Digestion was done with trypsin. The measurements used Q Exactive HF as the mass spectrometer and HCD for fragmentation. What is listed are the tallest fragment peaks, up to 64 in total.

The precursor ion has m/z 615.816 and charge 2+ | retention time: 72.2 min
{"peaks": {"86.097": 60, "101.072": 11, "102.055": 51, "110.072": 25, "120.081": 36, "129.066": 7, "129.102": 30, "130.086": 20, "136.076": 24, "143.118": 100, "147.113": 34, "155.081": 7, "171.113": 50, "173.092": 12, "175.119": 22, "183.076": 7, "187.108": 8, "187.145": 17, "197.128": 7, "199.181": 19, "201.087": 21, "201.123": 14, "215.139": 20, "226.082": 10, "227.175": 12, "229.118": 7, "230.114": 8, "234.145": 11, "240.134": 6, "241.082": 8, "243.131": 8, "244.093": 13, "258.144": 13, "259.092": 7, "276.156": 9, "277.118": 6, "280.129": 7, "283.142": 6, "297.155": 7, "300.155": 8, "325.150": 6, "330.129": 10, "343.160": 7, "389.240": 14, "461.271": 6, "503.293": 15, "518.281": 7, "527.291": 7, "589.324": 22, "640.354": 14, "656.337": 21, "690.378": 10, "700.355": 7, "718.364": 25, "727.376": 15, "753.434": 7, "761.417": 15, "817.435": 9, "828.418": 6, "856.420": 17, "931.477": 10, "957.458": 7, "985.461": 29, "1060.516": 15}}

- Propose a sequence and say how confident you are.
  AVENVEAELEK (99%)

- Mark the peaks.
  143.118,a_2
86.097,imm(L/I)
102.055,imm(E)
171.113,b_2
147.113,y_1
129.102,y_1-H2O
718.364,y_6
589.324,y_5
130.086,y_1-NH3
1060.516,y_9
389.240,y_3
258.144,y_2-H2O
931.477,y_8
330.129,EAE internal
276.156,y_2
817.435,y_7
300.155,b_3
518.281,y_4
343.160,VEN internal
700.355,y_6-H2O
325.150,VEN-H2O internal

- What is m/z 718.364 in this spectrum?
  The peak at m/z 718.364 is assigned to y_6, which represents the last 6 residues (EAELEK), charge 1+.

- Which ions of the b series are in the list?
  b2 and b3.

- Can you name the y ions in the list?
  y1, y2, y3, y4, y5, y6, y7, y8 and y9.